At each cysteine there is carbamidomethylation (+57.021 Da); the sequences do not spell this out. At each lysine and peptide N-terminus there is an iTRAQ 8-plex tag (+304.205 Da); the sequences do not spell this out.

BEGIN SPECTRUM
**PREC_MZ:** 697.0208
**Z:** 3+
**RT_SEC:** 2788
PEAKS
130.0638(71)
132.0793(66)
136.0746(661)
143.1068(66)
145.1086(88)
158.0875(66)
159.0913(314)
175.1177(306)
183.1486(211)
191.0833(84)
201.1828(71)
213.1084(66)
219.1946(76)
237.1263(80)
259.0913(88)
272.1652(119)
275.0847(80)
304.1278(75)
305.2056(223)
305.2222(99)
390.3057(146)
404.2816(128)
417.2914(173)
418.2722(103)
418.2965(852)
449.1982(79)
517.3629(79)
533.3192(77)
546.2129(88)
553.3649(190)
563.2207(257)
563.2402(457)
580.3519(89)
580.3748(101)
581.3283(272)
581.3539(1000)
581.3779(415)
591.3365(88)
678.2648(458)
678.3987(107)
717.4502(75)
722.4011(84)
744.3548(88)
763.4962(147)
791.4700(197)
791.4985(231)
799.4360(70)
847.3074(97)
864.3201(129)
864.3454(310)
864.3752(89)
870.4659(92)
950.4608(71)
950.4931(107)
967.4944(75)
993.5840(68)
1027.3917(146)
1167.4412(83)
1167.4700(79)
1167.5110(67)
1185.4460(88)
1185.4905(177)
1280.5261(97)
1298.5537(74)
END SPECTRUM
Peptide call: IYPILGTYWDNCNR
Confidence: 99%
Modified residues: only the fixed ones; Bond coverage: 10 of 13; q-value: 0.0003; From protein: SMB domain-containing protein (TINAGL1, A0ABI7Y9F1); Observed mass: 2088.041 Da; Order not fixed by the main ion series: P3-I4, G6-T7, C12-N13
Fragment assignments: 136.07 is immonium Y, 159.09 is immonium W, 175.12 is y1, 390.31 is a1, 418.30 is b1, 449.20 is y3, 546.21 is y4-17, 553.36 is a2, 563.24 is y4, 581.35 is b2, 678.26 is y5, 791.50 is b4, 847.31 is y6-17, 864.35 is y6, 1027.39 is y7, 1167.47 is y9-18, 1185.49 is y9, 1280.53 is y10-18, 1298.55 is y10

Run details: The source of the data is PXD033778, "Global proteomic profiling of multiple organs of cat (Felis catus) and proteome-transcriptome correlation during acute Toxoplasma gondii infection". Taxonomy: Felis catus. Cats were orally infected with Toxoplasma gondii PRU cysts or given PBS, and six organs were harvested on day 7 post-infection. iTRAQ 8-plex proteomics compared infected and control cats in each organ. Sample conditions: time: 7 days post-infection. Proteins were cut into peptides with trypsin. Instrument for these spectra: TripleTOF 5600.